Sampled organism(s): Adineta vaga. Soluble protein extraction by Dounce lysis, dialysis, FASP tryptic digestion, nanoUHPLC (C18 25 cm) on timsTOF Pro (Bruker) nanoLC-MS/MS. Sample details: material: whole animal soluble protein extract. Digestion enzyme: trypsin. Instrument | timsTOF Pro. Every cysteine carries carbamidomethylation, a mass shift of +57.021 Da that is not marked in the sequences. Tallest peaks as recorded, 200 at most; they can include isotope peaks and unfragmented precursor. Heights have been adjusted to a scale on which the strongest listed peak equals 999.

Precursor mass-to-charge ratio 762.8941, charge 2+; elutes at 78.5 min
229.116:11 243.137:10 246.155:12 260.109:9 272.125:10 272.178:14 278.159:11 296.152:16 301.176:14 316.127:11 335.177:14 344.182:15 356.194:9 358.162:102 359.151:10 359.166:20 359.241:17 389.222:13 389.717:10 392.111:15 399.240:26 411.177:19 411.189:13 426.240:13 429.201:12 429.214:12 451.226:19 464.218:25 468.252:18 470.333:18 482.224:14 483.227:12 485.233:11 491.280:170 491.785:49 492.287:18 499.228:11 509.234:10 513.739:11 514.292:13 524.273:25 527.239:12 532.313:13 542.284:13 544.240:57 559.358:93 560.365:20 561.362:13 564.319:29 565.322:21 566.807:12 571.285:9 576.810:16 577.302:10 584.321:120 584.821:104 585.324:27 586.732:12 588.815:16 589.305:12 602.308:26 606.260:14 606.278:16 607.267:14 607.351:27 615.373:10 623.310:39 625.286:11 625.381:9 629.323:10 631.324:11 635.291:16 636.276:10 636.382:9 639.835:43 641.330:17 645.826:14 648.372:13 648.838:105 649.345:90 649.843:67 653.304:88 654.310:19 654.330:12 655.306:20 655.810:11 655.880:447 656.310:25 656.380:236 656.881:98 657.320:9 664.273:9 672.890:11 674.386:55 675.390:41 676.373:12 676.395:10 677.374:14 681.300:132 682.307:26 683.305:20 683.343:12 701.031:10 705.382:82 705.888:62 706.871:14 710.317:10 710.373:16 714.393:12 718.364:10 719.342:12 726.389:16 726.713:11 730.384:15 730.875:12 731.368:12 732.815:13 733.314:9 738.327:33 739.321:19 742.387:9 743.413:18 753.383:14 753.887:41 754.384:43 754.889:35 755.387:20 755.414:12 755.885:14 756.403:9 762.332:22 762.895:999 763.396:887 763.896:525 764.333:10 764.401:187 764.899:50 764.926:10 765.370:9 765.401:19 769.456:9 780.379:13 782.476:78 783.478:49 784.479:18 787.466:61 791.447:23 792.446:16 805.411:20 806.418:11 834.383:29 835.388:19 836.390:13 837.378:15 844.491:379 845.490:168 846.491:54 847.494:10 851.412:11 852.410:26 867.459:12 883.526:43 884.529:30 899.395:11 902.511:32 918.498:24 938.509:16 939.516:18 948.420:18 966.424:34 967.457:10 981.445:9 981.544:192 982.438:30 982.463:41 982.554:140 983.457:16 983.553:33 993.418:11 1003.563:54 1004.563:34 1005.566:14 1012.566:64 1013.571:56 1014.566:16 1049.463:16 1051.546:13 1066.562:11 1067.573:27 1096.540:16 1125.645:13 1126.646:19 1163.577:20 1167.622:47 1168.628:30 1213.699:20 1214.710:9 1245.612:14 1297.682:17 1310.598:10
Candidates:
1. DIEWHGLDSLLAR (prob. 99%)
Mods: none; Mass error: +0.3 ppm
Assigned peaks: 229.116 b2+; 243.137 int. IE; 246.155 y2+; 316.127 int. EW; 358.162 b3+; 359.166 b3+ 13C; 359.241 y3+; 429.214 int. IEW; 491.280 y9++; 491.785 y9++ 13C; 492.287 y9++ 13C2; 527.239 b9++; 544.240 b4+; 559.358 y5+; 560.365 y5+ 13C; 584.321 y10++; 584.821 y10++ 13C; 585.324 y10++ 13C2; 631.324 b11-H2O++; 639.835 y11-H2O++; 648.838 y11++; 649.345 y11++ 13C; 649.843 y11++ 13C2; 653.304 a5+; 654.310 a5+ 13C; 674.386 y6+; 675.390 y6+ 13C; 676.395 y6+ 13C2; 681.300 b5+; 682.307 b5+ 13C; 683.305 b5+ 13C2; 705.382 y12++; 705.888 y12++ 13C; 738.327 b6+; 753.887 precursor-H2O++; 754.384 precursor-NH3++; 754.889 precursor-NH3++ 13C; 755.387 precursor-NH3++ 13C2; 755.885 precursor-NH3++ 13C3; 762.895 precursor++; 763.396 precursor++ 13C; 763.896 precursor++ 13C2; 764.401 precursor++ 13C3; 769.456 y7-H2O+; 787.466 y7+; 844.491 y8+; 845.490 y8+ 13C; 846.491 y8+ 13C2; 847.494 y8+ 13C3; 851.412 b7+; 948.420 b8-H2O+; 966.424 b8+; 981.544 y9+; 982.554 y9+ 13C; 983.553 y9+ 13C2; 1167.622 y10+; 1168.628 y10+ 13C
Likely also present: LVWIETPTNPLLK/2 at m/z 762.45, with 399.240 b3+; 470.333 y4+; 782.476 y7+; 883.526 y8+; 1012.566 y9+